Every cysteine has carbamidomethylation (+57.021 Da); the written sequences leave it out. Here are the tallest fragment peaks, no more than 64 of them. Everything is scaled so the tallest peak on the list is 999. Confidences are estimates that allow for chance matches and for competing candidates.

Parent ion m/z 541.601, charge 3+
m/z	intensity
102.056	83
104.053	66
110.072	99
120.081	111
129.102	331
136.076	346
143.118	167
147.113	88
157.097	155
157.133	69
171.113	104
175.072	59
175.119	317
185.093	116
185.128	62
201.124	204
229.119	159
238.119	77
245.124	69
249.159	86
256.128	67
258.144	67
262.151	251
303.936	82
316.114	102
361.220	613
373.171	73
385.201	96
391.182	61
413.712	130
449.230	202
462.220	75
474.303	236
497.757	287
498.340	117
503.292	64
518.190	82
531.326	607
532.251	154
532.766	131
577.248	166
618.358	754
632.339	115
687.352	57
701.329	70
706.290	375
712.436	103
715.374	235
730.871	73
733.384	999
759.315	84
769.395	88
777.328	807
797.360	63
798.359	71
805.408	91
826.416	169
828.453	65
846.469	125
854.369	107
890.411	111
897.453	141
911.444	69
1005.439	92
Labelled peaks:
* 175.119 = y(1) +R
* 262.151 = y(2) +S
* 361.220 = y(3) +V
* 474.303 = y(4) +L
* 531.326 = y(5) +G
* 618.358 = y(6) +S
* 733.384 = y(7) +D
* 846.469 = y(8) +L
* 391.182 = b(3) +KMM
* 462.220 = b(4) +A
* 577.248 = b(5) +D
* 706.290 = b(6) +E
* 777.328 = b(7) +A
* 890.411 = b(8) +L
* 1005.439 = b(9) +D
* 245.124 = y(2)-NH3
* 715.374 = y(7)-H2O
* 828.453 = y(8)-H2O
* 373.171 = b(3)-H2O
* 759.315 = b(7)-H2O
* 143.118 = internal-GL-CO
* 157.133 = internal-AL-CO
* 171.113 = internal-GL
* 185.128 = internal-AL
* 201.124 = internal-LD-CO
* 229.119 = internal-LD
* 258.144 = internal-SGL
* 316.114 = internal-ADE
* 102.056 = imm E
* 104.053 = imm M
Call: KMMADEALDSGLVSR (prob. 0.99)
Modified residues: none
Monoisotopic mass: 1621.7804 Da
Intensity explained: 64%
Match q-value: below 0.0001
Protein match: Delta(3,5)-Delta(2,4)-dienoyl-CoA isomerase, mitochondrial (Ech1, O35459)
Position in protein: 230-244
Measured neutral mass: 1621.781 Da
Order not shown by the fragments: K1-M3

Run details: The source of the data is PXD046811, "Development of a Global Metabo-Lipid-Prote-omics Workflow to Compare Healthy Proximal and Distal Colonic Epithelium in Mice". Source species: Mus musculus. Sample details: genotype: wild type; health: healthy. Protein cleavage by trypsin. Instrument used: Q Exactive HF-X. Fragmentation used: HCD.